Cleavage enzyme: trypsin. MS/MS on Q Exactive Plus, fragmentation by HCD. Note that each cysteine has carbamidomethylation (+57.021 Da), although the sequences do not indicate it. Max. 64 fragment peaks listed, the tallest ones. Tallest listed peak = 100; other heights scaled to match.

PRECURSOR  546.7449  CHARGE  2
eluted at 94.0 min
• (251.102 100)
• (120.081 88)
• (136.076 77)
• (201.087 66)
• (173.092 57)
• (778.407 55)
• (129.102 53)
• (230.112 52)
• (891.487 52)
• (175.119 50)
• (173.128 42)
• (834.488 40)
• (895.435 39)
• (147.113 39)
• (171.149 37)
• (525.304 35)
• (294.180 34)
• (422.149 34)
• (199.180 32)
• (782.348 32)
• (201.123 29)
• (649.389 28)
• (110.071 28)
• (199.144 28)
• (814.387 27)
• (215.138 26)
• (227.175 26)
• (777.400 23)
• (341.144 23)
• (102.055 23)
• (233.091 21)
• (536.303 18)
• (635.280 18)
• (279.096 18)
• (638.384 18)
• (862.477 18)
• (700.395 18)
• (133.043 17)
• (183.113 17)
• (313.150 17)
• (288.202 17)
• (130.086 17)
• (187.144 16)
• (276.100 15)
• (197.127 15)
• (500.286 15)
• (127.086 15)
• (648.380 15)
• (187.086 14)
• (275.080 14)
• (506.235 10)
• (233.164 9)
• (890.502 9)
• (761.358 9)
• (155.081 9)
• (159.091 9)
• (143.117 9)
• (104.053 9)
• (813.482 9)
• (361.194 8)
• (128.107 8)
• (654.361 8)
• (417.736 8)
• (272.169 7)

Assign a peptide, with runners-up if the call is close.
DYCNFVFK (95%)

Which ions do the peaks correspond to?
ion	m/z
a_2	251.10
imm(F)	120.08
imm(Y)	136.08
y_1-H2O	129.10
y_1	147.11
y_2	294.18
int. CNF	422.15
y_6	814.39
b_2	279.10
imm(C(cam))	133.04
y_1-NH3	130.09
y_5	654.36

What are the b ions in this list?
b2.

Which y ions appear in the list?
y1, y2, y5 and y6.

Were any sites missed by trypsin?
Zero.